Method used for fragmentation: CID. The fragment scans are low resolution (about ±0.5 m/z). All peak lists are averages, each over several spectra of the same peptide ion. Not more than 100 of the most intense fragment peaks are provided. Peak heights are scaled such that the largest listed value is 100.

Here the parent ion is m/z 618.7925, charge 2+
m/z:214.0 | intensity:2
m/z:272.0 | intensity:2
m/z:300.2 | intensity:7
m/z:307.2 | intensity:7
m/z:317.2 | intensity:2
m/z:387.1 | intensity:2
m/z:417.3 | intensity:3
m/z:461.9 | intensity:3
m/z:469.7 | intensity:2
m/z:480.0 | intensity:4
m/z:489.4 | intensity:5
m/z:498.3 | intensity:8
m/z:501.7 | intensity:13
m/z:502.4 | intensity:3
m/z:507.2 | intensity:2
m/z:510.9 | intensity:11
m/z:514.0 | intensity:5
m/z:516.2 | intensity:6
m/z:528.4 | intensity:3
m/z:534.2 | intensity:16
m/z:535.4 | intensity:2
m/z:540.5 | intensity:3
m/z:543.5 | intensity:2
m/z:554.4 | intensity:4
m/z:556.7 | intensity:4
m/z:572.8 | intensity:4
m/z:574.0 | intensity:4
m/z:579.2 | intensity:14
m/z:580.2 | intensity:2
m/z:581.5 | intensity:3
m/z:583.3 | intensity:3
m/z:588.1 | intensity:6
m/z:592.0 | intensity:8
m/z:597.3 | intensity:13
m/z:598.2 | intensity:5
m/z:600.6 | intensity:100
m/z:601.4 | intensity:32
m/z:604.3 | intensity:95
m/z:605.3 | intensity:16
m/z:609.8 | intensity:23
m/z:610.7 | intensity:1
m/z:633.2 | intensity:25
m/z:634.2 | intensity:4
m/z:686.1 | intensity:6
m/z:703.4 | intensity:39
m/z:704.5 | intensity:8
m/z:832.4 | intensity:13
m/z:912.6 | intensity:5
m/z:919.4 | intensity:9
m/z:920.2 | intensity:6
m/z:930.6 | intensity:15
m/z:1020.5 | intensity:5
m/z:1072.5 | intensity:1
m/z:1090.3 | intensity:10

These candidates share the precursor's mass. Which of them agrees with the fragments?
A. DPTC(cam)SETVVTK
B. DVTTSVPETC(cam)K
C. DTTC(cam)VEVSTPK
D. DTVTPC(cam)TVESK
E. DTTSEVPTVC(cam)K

Answer: E (DTTSEVPTVC(cam)K).

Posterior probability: 99%
Fragment matches:
* 300.2 = b3-H2O
* 307.2 = y2
* 387.1 = b4-H2O
* 501.7 = y9-H2O(2+)
* 507.2 = y4
* 510.9 = y9(2+)
* 516.2 = b5-H2O
* 534.2 = b5
* 604.3 = y5
* 605.3 = y5 M+1
* 609.8 = precursor-H2O(2+)
* 633.2 = b6
* 634.2 = b6 M+1
* 703.4 = y6
* 704.5 = y6 M+1
* 832.4 = y7
* 919.4 = y8
* 930.6 = b9
* 1020.5 = y9
* 1072.5 = b10-H2O